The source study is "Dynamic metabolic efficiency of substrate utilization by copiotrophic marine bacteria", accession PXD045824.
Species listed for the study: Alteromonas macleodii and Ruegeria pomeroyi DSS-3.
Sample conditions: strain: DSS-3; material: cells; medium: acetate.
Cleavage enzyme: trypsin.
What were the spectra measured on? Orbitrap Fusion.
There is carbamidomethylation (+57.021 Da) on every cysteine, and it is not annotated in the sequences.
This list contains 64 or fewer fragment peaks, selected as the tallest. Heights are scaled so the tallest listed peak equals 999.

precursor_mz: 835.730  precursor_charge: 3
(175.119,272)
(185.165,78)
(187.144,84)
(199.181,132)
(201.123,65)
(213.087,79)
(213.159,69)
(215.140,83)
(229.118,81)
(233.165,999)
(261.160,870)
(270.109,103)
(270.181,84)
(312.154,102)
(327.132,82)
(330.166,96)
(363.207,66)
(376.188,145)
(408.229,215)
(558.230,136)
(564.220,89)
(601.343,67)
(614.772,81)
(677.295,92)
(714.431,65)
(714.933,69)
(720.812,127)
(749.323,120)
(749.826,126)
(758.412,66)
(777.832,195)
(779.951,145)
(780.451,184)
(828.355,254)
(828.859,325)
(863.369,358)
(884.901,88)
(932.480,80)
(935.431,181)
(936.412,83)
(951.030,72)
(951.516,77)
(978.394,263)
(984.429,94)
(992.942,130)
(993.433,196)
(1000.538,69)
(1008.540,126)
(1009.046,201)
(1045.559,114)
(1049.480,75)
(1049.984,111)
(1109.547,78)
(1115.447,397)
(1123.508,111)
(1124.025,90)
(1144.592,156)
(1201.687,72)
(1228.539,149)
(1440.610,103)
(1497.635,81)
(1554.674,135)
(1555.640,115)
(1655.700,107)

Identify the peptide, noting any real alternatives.
FLFLDTLTGGPDIHDGELCNDR, 99%

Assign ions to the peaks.
175.119 (y1), 187.144 (int. TL-CO), 201.123 (int. LD-CO), 213.087 (int. PD), 215.140 (int. TL), 229.118 (int. LD), 233.165 (a2), 261.160 (b2), 270.109 (int. GPD), 312.154 (int. LDT-H2O), 327.132 (int. GGPD), 330.166 (int. LDT), 376.188 (int. FLD), 408.229 (b3), 558.230 (y9^2), 564.220 (y4), 614.772 (y10^2), 677.295 (y5), 720.812 (y12^2), 749.323 (y13^2), 749.826 (y13^2+i), 777.832 (y14^2), 828.355 (y15^2), 828.859 (y15^2+i), 863.369 (y7), 884.901 (y16^2), 935.431 (y17^2), 951.516 (b8), 978.394 (y8), 984.429 (y18-NH3^2), 992.942 (y18^2), 1008.540 (b9), 1049.480 (y19^2), 1049.984 (y19^2+i), 1115.447 (y9), 1144.592 (b11-H2O), 1228.539 (y10), 1440.610 (y12), 1497.635 (y13), 1554.674 (y14), 1655.700 (y15)

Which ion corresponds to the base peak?
The signal at m/z 233.165 corresponds to a2, namely the first 2 residues (FL), charge 1+, minus CO.

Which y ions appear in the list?
y1, y4, y5, y7, y8, y9, y10, y12, y13, y14, y15, y16, y17, y18 and y19.

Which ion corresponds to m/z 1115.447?
For m/z 1115.447, the assignment is y9: the last 9 residues (HDGELCNDR), charge 1+.

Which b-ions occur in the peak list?
b2, b3, b8 and b9.